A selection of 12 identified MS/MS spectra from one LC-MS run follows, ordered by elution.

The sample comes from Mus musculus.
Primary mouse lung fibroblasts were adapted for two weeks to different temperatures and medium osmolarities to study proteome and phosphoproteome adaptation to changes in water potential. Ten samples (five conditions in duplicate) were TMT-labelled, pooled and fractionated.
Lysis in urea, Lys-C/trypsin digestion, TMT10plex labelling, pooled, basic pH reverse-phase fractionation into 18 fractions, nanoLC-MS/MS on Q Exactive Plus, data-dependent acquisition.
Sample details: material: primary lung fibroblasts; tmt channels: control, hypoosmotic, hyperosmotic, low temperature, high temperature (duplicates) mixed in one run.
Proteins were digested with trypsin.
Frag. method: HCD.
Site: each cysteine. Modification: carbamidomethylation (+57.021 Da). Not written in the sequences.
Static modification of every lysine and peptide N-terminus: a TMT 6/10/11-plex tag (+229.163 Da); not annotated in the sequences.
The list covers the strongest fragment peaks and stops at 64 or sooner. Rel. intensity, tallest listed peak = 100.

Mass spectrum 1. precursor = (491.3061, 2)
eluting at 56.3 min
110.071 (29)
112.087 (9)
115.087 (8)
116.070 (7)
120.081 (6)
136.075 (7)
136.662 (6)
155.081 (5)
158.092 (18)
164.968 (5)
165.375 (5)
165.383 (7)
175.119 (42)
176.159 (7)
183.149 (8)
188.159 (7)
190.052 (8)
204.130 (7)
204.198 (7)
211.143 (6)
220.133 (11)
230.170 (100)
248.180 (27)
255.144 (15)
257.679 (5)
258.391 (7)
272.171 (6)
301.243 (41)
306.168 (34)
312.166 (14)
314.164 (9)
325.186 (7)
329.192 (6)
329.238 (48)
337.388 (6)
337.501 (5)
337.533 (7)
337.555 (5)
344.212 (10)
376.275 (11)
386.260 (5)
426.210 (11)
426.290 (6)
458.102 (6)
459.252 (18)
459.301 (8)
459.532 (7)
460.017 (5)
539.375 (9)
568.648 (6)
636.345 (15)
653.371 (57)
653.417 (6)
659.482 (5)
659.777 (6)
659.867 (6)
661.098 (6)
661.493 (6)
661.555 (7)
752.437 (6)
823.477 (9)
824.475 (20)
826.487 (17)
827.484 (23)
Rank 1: VPLNGPR
ID confidence: 99%
Assignments:
| m/z | ion |
|---|---|
| 175.119 | y_1 |
| 272.171 | y_2 |
| 329.192 | y_3 |
| 653.371 | y_6 |
| 329.238 | b_1 |
| 426.290 | b_2 |
| 539.375 | b_3 |
| 653.417 | b_4 |
| 158.092 | y_1-NH3 |
| 255.144 | y_2-NH3 |
| 312.166 | y_3-NH3 |
| 426.210 | y_4-NH3 |
| 636.345 | y_6-NH3 |
| 301.243 | a_1 |
| 325.186 | int. PLN |
| 112.087 | Imm-R-NH3 |
| 230.170 | intact tag |

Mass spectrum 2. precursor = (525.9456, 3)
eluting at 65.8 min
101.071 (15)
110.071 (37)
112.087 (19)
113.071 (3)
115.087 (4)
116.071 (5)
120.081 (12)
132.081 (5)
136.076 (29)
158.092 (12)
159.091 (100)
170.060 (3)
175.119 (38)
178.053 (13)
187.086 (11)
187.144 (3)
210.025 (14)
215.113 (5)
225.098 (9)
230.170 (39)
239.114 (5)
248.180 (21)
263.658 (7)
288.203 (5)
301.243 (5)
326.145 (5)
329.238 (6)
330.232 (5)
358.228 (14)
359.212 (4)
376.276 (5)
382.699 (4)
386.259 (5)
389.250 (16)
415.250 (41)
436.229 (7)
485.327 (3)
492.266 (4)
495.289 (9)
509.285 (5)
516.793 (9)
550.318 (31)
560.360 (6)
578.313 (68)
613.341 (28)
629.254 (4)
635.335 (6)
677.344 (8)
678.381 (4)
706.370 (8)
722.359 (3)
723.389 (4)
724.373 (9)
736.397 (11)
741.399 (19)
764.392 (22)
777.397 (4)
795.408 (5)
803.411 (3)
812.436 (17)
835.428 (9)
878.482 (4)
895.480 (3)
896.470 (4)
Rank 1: QGYWAQSHTLR
ID confidence: 99%
Assignments:
| m/z | ion |
|---|---|
| 175.119 | y_1 |
| 288.203 | y_2 |
| 389.250 | y_3 |
| 263.658 | y_4 2+ |
| 613.341 | y_5 |
| 741.399 | y_6 |
| 812.436 | y_7 |
| 358.228 | b_1 |
| 415.250 | b_2 |
| 578.313 | b_3 |
| 764.392 | b_4 |
| 835.428 | b_5 |
| 158.092 | y_1-NH3 |
| 509.285 | y_4-NH3 |
| 723.389 | y_6-H2O |
| 724.373 | y_6-NH3 |
| 795.408 | y_7-NH3 |
| 330.232 | a_1 |
| 550.318 | a_3 |
| 736.397 | a_4 |
| 225.098 | int. SH |
| 239.114 | int. HT |
| 326.145 | int. SHT |
| 101.071 | Imm-Q |
| 110.071 | Imm-H |
| 112.087 | Imm-R-NH3 |
| 136.076 | Imm-Y |
| 159.091 | Imm-W |
| 230.170 | intact tag |

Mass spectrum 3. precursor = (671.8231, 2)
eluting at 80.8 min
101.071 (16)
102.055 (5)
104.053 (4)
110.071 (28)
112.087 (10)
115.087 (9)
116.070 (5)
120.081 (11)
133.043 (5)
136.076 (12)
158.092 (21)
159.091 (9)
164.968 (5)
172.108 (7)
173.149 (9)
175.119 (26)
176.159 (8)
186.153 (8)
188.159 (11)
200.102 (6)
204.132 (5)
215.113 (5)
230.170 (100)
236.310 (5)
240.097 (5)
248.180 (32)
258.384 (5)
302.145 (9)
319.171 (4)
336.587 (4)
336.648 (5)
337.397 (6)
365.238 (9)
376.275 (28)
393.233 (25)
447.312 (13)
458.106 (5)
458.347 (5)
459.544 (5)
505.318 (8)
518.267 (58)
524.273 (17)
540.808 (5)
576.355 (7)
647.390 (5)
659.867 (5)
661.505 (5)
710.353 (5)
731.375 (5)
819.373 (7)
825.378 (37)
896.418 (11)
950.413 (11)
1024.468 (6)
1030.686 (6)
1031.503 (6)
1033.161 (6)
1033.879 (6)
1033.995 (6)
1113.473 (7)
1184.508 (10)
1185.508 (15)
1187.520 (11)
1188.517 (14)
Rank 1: YMWDAQSGR
ID confidence: 99%
Assignments:
| m/z | ion |
|---|---|
| 175.119 | y_1 |
| 319.171 | y_3 |
| 518.267 | y_5 |
| 819.373 | y_7 |
| 950.413 | y_8 |
| 393.233 | b_1 |
| 524.273 | b_2 |
| 710.353 | b_3 |
| 825.378 | b_4 |
| 896.418 | b_5 |
| 1024.468 | b_6 |
| 158.092 | y_1-NH3 |
| 215.113 | y_2-NH3 |
| 302.145 | y_3-NH3 |
| 365.238 | a_1 |
| 101.071 | Imm-Q |
| 104.053 | Imm-M |
| 112.087 | Imm-R-NH3 |
| 136.076 | Imm-Y |
| 159.091 | Imm-W |
| 230.170 | intact tag |

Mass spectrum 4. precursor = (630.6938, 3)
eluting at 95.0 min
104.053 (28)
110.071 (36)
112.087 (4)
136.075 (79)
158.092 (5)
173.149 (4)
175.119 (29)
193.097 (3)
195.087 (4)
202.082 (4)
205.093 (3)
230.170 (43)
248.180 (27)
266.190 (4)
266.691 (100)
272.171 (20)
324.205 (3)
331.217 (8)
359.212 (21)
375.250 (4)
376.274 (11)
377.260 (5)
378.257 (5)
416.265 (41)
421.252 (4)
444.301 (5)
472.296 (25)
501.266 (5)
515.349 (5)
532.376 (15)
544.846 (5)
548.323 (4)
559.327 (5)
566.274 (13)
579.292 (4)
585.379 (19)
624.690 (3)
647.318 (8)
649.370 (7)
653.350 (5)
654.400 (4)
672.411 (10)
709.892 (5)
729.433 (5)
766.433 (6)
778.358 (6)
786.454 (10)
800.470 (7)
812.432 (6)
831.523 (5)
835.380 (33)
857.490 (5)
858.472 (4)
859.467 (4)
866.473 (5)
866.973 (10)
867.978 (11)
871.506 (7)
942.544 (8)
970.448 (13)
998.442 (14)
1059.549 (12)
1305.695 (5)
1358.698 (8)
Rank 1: EILSKLWDELW
ID confidence: 90%
Assignments:
| m/z | ion |
|---|---|
| 205.093 | y_1 |
| 1305.695 | y_8 |
| 653.350 | y_8 2+ |
| 709.892 | y_9 2+ |
| 766.433 | y_10 2+ |
| 359.212 | b_1 |
| 472.296 | b_2 |
| 585.379 | b_3 |
| 672.411 | b_4 |
| 654.400 | b_4-H2O |
| 331.217 | a_1 |
| 444.301 | a_2 |
| 624.690 | parent-H2O 3+ |
| 230.170 | intact tag |
Likely also present: TIDLGAAAHYTGDK, 3+, precursor 631.02. Ions: y_1 376.274, y_3 548.323, b_3 559.327, y_4 649.370, b_5 729.433, b_6 800.470, y_5 812.432, b_7 871.506, b_8 942.544

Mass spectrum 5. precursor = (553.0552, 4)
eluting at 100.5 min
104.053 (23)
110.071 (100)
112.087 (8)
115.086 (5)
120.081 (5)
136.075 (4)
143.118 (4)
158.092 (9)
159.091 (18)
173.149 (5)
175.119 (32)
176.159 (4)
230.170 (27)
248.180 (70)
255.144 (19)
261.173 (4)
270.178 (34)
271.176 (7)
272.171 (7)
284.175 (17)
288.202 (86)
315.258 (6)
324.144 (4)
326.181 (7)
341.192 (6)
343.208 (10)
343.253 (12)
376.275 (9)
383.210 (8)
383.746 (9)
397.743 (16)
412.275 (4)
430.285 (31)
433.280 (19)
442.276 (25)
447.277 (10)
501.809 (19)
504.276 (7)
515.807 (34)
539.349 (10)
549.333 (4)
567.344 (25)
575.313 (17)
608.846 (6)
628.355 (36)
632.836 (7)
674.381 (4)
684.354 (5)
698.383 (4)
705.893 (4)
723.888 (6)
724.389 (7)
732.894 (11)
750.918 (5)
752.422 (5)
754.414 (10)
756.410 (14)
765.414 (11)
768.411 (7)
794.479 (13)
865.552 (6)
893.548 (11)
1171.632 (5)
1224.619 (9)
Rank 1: ISHMPSRPELSAVATDLR
ID confidence: 99%
Assignments:
| m/z | ion |
|---|---|
| 175.119 | y_1 |
| 288.202 | y_2 |
| 504.276 | y_4 |
| 575.313 | y_5 |
| 674.381 | y_6 |
| 1171.632 | y_11 |
| 756.410 | y_14 2+ |
| 343.253 | b_1 |
| 430.285 | b_2 |
| 567.344 | b_3 |
| 284.175 | b_3 2+ |
| 698.383 | b_4 |
| 632.836 | b_9 2+ |
| 732.894 | b_11 2+ |
| 768.411 | b_12 2+ |
| 158.092 | y_1-NH3 |
| 271.176 | y_2-NH3 |
| 412.275 | b_2-H2O |
| 549.333 | b_3-H2O |
| 723.888 | b_11-H2O 2+ |
| 315.258 | a_1 |
| 539.349 | a_3 |
| 341.192 | int. PSR |
| 104.053 | Imm-M |
| 110.071 | Imm-H |
| 112.087 | Imm-R-NH3 |
| 230.170 | intact tag |
| 724.389 | b_11-H2O 2+ iso1 |

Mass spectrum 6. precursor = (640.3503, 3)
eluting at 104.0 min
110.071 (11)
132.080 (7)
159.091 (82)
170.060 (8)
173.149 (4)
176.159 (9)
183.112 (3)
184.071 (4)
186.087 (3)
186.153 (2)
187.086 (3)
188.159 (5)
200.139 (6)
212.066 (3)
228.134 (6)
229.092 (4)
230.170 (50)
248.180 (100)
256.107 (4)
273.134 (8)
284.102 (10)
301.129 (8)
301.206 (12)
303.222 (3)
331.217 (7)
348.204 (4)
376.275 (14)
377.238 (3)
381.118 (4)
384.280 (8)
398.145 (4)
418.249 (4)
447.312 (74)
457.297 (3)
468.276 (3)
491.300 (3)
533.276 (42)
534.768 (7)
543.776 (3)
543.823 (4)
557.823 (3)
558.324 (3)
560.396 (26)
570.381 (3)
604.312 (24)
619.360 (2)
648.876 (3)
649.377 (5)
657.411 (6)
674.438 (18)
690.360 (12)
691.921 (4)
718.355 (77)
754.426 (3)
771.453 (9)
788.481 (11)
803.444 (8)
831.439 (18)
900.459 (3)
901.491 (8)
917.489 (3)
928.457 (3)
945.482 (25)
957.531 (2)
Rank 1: TSQNREGEANGVAK
ID confidence: 85%
Assignments:
| m/z | ion |
|---|---|
| 376.275 | y_1 |
| 447.312 | y_2 |
| 788.481 | y_6 |
| 331.217 | b_1 |
| 418.249 | b_2 |
| 771.453 | y_6-NH3 |
| 303.222 | a_1 |
| 230.170 | intact tag |

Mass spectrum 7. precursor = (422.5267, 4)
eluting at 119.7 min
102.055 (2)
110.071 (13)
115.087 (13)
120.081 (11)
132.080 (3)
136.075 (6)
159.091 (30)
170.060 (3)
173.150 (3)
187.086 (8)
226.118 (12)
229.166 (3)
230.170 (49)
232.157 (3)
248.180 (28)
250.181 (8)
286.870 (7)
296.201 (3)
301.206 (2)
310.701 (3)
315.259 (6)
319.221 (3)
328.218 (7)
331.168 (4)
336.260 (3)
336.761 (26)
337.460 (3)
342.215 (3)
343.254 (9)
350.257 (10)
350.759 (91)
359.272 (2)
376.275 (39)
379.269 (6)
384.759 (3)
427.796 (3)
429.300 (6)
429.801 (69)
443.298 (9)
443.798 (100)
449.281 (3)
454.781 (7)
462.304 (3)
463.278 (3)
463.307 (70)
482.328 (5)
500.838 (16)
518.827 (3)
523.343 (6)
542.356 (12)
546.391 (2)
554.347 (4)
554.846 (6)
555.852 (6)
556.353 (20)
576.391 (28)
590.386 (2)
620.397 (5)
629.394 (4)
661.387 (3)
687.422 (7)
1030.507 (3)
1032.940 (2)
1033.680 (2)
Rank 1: LKWPQLSK
ID confidence: 99%
Assignments:
| m/z | ion |
|---|---|
| 376.275 | y_1 |
| 463.307 | y_2 |
| 232.157 | y_2 2+ |
| 576.391 | y_3 |
| 343.254 | b_1 |
| 350.759 | b_2 2+ |
| 443.798 | b_3 2+ |
| 556.353 | b_5 2+ |
| 687.422 | y_4-NH3 |
| 315.259 | a_1 |
| 226.118 | int. PQ |
| 159.091 | Imm-W |
| 230.170 | intact tag |

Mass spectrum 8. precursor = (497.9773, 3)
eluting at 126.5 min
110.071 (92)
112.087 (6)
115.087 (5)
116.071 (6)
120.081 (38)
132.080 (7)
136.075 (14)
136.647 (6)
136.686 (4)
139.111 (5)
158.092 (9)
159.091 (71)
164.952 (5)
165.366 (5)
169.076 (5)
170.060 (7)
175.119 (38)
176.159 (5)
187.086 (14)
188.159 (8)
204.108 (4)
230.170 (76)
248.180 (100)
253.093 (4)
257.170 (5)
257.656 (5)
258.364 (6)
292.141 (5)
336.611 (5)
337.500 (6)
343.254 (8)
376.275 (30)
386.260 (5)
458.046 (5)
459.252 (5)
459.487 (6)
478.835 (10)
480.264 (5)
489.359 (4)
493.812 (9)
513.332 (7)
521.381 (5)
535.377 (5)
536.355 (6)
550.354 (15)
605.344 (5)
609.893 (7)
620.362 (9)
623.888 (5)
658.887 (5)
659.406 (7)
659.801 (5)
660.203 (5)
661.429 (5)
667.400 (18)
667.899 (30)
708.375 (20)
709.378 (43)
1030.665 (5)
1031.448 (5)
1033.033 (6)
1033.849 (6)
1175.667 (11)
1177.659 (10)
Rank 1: GVWKGLFAR
ID confidence: 95%
Assignments:
| m/z | ion |
|---|---|
| 175.119 | y_1 |
| 386.260 | b_2 |
| 493.812 | b_5 2+ |
| 550.354 | b_6 2+ |
| 623.888 | b_7 2+ |
| 659.406 | b_8 2+ |
| 158.092 | y_1-NH3 |
| 112.087 | Imm-R-NH3 |
| 120.081 | Imm-F |
| 159.091 | Imm-W |
| 230.170 | intact tag |

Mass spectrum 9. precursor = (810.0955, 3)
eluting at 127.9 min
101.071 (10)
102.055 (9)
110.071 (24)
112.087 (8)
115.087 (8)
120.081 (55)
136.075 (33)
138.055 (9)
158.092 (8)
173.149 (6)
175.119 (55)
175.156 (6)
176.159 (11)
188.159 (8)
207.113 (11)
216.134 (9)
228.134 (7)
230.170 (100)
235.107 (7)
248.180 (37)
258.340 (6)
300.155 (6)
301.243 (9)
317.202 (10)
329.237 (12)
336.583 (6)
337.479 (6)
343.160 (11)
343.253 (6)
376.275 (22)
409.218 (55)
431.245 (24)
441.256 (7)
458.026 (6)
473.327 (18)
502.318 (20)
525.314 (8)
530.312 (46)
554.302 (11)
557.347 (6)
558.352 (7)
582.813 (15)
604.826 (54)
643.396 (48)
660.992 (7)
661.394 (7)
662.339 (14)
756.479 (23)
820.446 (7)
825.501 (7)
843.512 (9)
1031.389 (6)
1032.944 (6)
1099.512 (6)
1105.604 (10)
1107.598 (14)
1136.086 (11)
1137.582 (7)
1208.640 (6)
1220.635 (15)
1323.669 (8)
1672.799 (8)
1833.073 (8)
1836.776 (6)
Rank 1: SNVLLSFDDTPEKDSFR
ID confidence: 99%
Assignments:
| m/z | ion |
|---|---|
| 175.119 | y_1 |
| 409.218 | y_3 |
| 441.256 | y_5 2+ |
| 1107.598 | y_7 |
| 554.302 | y_7 2+ |
| 1208.640 | y_8 |
| 604.826 | y_8 2+ |
| 1323.669 | y_9 |
| 662.339 | y_9 2+ |
| 1672.799 | y_12 |
| 317.202 | b_1 |
| 431.245 | b_2 |
| 530.312 | b_3 |
| 643.396 | b_4 |
| 756.479 | b_5 |
| 843.512 | b_6 |
| 1105.604 | b_8 |
| 1220.635 | b_9 |
| 158.092 | y_1-NH3 |
| 825.501 | b_6-H2O |
| 502.318 | a_3 |
| 207.113 | int. SF-CO |
| 235.107 | int. SF |
| 102.055 | Imm-E |
| 112.087 | Imm-R-NH3 |
| 120.081 | Imm-F |
| 230.170 | intact tag |

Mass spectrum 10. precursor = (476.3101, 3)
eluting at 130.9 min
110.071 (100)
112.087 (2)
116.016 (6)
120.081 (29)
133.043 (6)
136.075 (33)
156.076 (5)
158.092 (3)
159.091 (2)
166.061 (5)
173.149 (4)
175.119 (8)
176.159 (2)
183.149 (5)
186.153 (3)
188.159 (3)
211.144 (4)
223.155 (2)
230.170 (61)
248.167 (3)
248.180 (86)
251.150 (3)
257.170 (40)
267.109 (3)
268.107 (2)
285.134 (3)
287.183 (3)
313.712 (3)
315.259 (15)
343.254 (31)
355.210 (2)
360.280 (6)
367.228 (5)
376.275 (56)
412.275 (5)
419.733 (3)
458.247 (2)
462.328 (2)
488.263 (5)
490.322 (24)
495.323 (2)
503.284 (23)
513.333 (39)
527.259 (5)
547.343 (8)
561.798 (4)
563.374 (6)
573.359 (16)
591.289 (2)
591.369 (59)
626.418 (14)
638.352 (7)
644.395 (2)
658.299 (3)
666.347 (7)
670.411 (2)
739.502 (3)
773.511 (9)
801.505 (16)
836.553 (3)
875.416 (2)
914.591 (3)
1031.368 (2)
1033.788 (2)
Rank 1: IFTPLLHK
ID confidence: 99%
Assignments:
| m/z | ion |
|---|---|
| 376.275 | y_1 |
| 513.333 | y_2 |
| 257.170 | y_2 2+ |
| 626.418 | y_3 |
| 313.712 | y_3 2+ |
| 739.502 | y_4 |
| 836.553 | y_5 |
| 343.254 | b_1 |
| 490.322 | b_2 |
| 591.369 | b_3 |
| 801.505 | b_5 |
| 914.591 | b_6 |
| 495.323 | y_2-H2O |
| 573.359 | b_3-H2O |
| 670.411 | b_4-H2O |
| 315.259 | a_1 |
| 462.328 | a_2 |
| 563.374 | a_3 |
| 773.511 | a_5 |
| 183.149 | int. PL-CO |
| 211.144 | int. PL |
| 223.155 | int. LH-CO |
| 251.150 | int. LH |
| 110.071 | Imm-H |
| 120.081 | Imm-F |
| 230.170 | intact tag |

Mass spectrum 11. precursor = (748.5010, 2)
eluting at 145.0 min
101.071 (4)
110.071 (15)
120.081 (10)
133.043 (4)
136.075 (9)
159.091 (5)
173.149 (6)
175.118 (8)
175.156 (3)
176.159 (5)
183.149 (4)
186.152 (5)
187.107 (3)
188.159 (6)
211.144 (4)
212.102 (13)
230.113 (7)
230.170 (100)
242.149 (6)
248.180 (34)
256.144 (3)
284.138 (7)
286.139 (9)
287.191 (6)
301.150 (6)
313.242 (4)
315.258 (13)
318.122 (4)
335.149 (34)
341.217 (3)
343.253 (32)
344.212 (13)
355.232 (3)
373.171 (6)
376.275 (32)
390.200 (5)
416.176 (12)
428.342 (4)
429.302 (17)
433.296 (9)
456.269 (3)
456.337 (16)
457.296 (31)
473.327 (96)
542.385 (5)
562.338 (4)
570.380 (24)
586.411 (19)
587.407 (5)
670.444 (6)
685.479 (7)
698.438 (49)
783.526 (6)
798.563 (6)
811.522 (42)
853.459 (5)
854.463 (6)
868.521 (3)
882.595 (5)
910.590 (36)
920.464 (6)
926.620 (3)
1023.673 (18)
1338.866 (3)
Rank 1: GGLLQLVLPK
ID confidence: 99%
Assignments:
| m/z | ion |
|---|---|
| 376.275 | y_1 |
| 473.327 | y_2 |
| 586.411 | y_3 |
| 685.479 | y_4 |
| 798.563 | y_5 |
| 926.620 | y_6 |
| 287.191 | b_1 |
| 344.212 | b_2 |
| 457.296 | b_3 |
| 570.380 | b_4 |
| 698.438 | b_5 |
| 811.522 | b_6 |
| 910.590 | b_7 |
| 1023.673 | b_8 |
| 429.302 | a_3 |
| 542.385 | a_4 |
| 670.444 | a_5 |
| 783.526 | a_6 |
| 882.595 | a_7 |
| 183.149 | int. LP-CO |
| 211.144 | int. LP |
| 242.149 | int. LQ |
| 341.217 | int. QLV |
| 355.232 | int. LLQ |
| 101.071 | Imm-Q |
| 230.170 | intact tag |

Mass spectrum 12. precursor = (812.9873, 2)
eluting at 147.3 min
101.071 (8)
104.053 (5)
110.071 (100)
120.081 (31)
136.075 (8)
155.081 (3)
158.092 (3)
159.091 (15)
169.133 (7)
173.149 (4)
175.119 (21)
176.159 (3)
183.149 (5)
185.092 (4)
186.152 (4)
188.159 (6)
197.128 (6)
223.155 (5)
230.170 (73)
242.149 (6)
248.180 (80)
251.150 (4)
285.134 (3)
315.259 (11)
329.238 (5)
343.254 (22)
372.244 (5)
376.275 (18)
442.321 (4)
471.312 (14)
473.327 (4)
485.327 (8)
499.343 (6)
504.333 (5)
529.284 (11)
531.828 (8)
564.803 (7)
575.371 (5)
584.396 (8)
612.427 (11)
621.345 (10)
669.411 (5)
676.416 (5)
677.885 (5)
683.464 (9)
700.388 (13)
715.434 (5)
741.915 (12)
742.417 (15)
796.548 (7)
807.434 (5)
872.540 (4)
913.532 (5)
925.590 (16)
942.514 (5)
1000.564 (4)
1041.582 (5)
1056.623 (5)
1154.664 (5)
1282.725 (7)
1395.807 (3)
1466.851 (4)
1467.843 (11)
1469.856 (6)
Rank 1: LQLVLEHFLQR
ID confidence: 99%
Assignments:
| m/z | ion |
|---|---|
| 175.119 | y_1 |
| 700.388 | y_5 |
| 942.514 | y_7 |
| 1041.582 | y_8 |
| 1154.664 | y_9 |
| 1282.725 | y_10 |
| 343.254 | b_1 |
| 471.312 | b_2 |
| 584.396 | b_3 |
| 683.464 | b_4 |
| 796.548 | b_5 |
| 925.590 | b_6 |
| 531.828 | b_7 2+ |
| 158.092 | y_1-NH3 |
| 315.259 | a_1 |
| 101.071 | Imm-Q |
| 110.071 | Imm-H |
| 120.081 | Imm-F |
| 230.170 | intact tag |